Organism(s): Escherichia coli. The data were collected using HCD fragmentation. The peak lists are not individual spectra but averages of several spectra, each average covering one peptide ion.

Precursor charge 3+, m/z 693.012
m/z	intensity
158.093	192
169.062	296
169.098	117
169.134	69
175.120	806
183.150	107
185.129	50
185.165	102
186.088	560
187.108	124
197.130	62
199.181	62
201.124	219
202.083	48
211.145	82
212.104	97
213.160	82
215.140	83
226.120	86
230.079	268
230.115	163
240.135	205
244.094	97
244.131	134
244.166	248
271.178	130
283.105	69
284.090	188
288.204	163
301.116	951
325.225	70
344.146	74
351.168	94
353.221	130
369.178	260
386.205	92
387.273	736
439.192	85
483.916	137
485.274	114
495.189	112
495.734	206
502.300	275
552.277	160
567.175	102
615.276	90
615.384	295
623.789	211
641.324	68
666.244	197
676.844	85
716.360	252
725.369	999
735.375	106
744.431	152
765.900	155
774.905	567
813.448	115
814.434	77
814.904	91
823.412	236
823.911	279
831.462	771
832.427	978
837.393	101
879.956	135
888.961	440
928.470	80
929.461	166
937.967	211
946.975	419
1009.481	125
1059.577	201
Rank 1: ANDIDVPAALIDSEIDVLR + a potassium ion in place of a proton (+37.956 Da) (site open)
Reliability: 99%
Runners-up: n/a
Organism: Escherichia coli
Peak labels:
175.120 y1
288.204 y2
387.273 y3
502.300 y4
615.384 y5
744.431 y6
831.462 y7
1059.577 y9
832.427 y15^2+
888.961 y16^2+
186.088 b2
301.116 b3
271.178 y2-17
485.274 y4-17
813.448 y7-18
814.434 y7-17
928.470 y8-18
929.461 y8-17
823.412 y15-18^2+
823.911 y15-17^2+
879.956 y16-18^2+
937.967 y17-17^2+
169.062 b2-17
283.105 b3-18
284.090 b3-17
158.093 a2
169.098 int PA
169.134 int VP-28
185.129 int AL
185.165 int VL-28
197.130 int VP
202.083 int ND-28
213.160 int VL
230.079 int ND
240.135 int PAA
353.221 int PAAL